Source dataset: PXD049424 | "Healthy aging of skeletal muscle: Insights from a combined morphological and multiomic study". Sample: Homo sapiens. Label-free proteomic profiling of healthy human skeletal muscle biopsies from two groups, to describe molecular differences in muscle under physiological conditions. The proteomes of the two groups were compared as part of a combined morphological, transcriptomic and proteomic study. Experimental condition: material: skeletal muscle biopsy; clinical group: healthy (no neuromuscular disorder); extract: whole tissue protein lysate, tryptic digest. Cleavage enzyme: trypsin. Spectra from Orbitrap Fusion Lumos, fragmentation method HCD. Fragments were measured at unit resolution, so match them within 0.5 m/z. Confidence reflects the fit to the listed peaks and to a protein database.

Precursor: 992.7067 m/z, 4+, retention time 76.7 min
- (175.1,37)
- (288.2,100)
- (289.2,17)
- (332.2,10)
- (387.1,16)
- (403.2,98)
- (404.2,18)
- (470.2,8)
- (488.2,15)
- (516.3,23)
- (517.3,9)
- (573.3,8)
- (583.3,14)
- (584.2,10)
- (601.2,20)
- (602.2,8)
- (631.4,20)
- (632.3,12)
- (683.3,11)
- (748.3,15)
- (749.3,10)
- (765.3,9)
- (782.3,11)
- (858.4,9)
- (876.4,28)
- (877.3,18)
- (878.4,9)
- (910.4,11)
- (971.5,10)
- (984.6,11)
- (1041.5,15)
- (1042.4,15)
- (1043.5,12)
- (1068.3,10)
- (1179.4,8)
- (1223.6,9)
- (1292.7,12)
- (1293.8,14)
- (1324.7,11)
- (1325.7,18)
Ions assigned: 175.1 -> y1 +R, 288.2 -> y2 +I, 403.2 -> y3 +D, 516.3 -> y4 +I, 631.4 -> y5 +D, 782.3 -> y6 +C[+47.9847], 910.4 -> y7 +K, 1041.5 -> y8 +M, 1324.7 -> y23 2+, 387.1 -> b3 +C[+57.0215]PE, 488.2 -> b4 +T, 601.2 -> b5 +L, 748.3 -> b6 +F, 876.4 -> b7 +Q, 765.3 -> y6-NH3, 1223.6 -> y10-H2O, 470.2 -> b4-H2O, 583.3 -> b5-H2O, 858.4 -> b7-H2O, 1042.4 -> b9-H2O, 573.3 -> a5, 1179.4 -> a10, 404.2 -> y3 iso1, 517.3 -> y4 iso1, 602.2 -> b5 iso1, 877.3 -> b7 iso1
Proposed peptides:
1. C[+57.0215]PETLFQPSFIGM[+15.9949]ESAGIHETTYNSIMKC[+47.9847]DIDIR - speculative
2. C[+57.0215]PETLFQP[+15.9949]SFIGMESAGIHETTYNSIMKC[+47.9847]DIDIR - speculative
The fragments leave the site open.
Precursor neutral mass: 3966.798 Da